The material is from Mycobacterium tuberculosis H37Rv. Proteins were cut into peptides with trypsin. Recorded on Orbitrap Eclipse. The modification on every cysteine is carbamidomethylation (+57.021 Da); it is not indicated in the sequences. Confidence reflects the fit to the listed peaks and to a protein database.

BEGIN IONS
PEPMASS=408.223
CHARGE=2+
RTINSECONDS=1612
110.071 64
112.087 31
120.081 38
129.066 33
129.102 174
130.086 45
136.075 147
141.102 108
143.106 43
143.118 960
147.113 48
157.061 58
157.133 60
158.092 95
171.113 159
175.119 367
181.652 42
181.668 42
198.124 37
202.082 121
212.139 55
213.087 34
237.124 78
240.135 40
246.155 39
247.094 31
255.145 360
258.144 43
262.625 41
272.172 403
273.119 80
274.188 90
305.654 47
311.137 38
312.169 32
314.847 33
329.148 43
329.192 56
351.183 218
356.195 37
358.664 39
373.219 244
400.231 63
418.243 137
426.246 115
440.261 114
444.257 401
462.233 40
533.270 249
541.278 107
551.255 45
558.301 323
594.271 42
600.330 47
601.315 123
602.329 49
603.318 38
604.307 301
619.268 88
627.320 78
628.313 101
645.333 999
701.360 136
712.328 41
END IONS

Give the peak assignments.
immonium R-NH3 = 112.087; a2 = 143.118; y1-NH3 = 158.092; b2 = 171.113; y1 = 175.119; int. SN = 202.082; b3-H2O = 240.135; y2-NH3 = 255.145; b3 = 258.144; y2 = 272.172; int. SNA = 273.119; y3-NH3 = 356.195; y3 = 373.219; y4-H2O = 426.246; y4 = 444.257; y5-NH3 = 541.278; y5 = 558.301; y6-H2O = 627.320; y6 = 645.333

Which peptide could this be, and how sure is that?
  GLSNATPR, confident, 99%